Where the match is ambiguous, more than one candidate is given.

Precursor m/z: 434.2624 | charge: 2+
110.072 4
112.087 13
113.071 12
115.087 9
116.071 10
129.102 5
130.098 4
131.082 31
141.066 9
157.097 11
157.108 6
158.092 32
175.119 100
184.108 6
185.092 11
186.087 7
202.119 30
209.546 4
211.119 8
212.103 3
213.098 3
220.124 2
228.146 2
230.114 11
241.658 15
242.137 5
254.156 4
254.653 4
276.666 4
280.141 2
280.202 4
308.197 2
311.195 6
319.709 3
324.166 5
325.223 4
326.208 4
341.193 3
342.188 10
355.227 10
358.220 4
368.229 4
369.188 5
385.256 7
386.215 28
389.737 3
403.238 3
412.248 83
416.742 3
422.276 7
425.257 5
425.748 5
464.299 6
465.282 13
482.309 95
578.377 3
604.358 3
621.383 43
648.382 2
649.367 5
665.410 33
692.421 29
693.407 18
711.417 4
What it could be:
1. [Carbamidomethyl]-TARPPLR - 0.90
Chemical formula: C37H66N14O10; Calculated monoisotopic mass: 866.5086 Da; Matched intensity: 68%; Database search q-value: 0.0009; Residues whose order the peaks leave open: P5-L6
What each peak is:
112.087 immonium R-NH3
131.082 a1
157.108 y1-H2O
158.092 y1-NH3
175.119 y1
202.119 a2
212.103 b2-H2O
228.146 int AR
230.114 b2
241.658 y4++
242.137 b4++
308.197 int PPL
311.195 y5-NH3++
319.709 y5++
355.227 y6++
358.220 a3
368.229 y3-NH3
369.188 b3-NH3
385.256 y3
386.215 b3
425.257 precursor-H2O++
425.748 precursor-NH3++
464.299 y4-H2O
465.282 y4-NH3
482.309 y4
621.383 y5-NH3
665.410 a6
692.421 y6-NH3
693.407 b6

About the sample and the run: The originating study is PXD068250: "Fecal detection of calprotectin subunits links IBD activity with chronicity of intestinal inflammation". The analysed material came from Homo sapiens. Stool supernatant co-immunoprecipitation with S100A8 or S100A9 antibodies on magnetic beads, formic acid elution, trypsin digestion with DTT/iodoacetamide; some samples spiked with heavy peptides; LC-MS/MS on Orbitrap Eclipse. The digestion used trypsin. Setup: Orbitrap Eclipse, HCD.